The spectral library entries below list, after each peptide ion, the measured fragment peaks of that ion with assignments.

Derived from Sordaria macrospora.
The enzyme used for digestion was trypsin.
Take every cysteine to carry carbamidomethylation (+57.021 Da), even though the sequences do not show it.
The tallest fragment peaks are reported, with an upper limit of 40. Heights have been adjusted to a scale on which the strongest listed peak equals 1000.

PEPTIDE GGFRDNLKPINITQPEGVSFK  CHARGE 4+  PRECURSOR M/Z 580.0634
175.120   37, 183.149   124 [internal-PI-CO], 185.129   38, 187.144   82, 200.139   40
211.143   43 [internal-PI], 284.124   58 [internal-PEG], 286.139   138 [internal-EGV], 294.181   39 [y(2)], 325.186   158 [internal-PIN]
381.211   120 [y(3)], 399.224   63, 516.292   105, 537.305   184 [y(5)], 613.845   98
614.344   188, 647.284   52 [b(6)], 666.343   91 [y(6)], 670.885   121, 709.387   48
726.924   55, 727.427   140, 732.372   86 [a(7)], 760.375   249 [b(7)], 763.398   1000 [y(7)]
772.407   65, 777.404   107, 874.428   206 [y(8)-NH3], 876.438   44, 888.470   231 [b(8)]
971.502   58, 975.500   47, 1030.567   54, 1098.589   106 [b(10)], 1113.596   76
1195.624   122 [b(11)-NH3], 1212.657   150 [b(11)], 1297.731   46 [a(12)], 1325.722   73 [b(12)], 1339.760   251
Chance of being right: 99%

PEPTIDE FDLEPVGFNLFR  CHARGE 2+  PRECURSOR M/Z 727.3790
120.077   150, 169.133   63 [internal-PV-CO], 175.119   29 [y(1)], 191.118   34, 197.129   36 [internal-PV]
198.450   13, 199.180   15, 201.123   35 [internal-DL-CO], 215.139   25 [internal-LE-CO], 217.097   25
229.118   38 [internal-DL], 235.107   48 [a(2)], 243.133   77 [internal-LE], 263.103   227 [b(2)], 322.187   18 [y(2)]
330.182   20, 348.192   24 [a(3)], 358.164   32, 376.186   131 [b(3)], 392.145   20
435.270   17 [y(3)], 475.264   36 [y(8)++], 477.238   27 [a(4)], 504.319   37, 505.226   38 [b(4)]
532.295   16, 549.317   37 [y(4)], 696.383   28 [y(5)], 753.404   235 [y(6)], 845.509   24
852.472   72 [y(7)], 931.514   25, 932.499   33 [y(8)-NH3], 949.524   1000 [y(8)], 1060.552   27 [y(9)-H2O]
1078.572   110 [y(9)], 1191.649   44 [y(10)], 1306.682   11 [y(11)]
Chance of being right: 99%

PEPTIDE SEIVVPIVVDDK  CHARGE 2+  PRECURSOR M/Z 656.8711
126.055   23, 129.102   35 [y(1)-H2O], 136.076   24, 154.049   29, 171.076   37
183.149   42 [internal-PI-CO], 185.164   86 [internal-IV-CO], 189.087   148 [a(2)], 196.978   30, 199.143   25 [internal-VV]
211.143   85 [internal-PI], 213.159   130 [internal-IV], 217.081   532 [b(2)], 262.140   64 [y(2)], 298.139   24
302.171   44 [a(3)], 310.212   142 [internal-VPI], 312.156   26 [b(3)-H2O], 316.149   32, 330.164   487 [b(3)]
377.165   62 [y(3)], 381.286   24, 393.221   44 [y(7)++], 401.240   75 [a(4)], 409.279   96 [internal-IVVP]
415.215   26, 429.234   240 [b(4)], 476.235   145 [y(4)], 508.347   39, 524.306   99 [internal-PIVVD]
528.301   31 [b(5)], 575.302   144 [y(5)], 639.339   73, 688.383   25 [y(6)], 738.400   26
767.426   27 [y(7)-H2O], 785.439   1000 [y(7)], 884.506   346 [y(8)], 983.574   293 [y(9)], 1096.666   118 [y(10)]
Chance of being right: 99%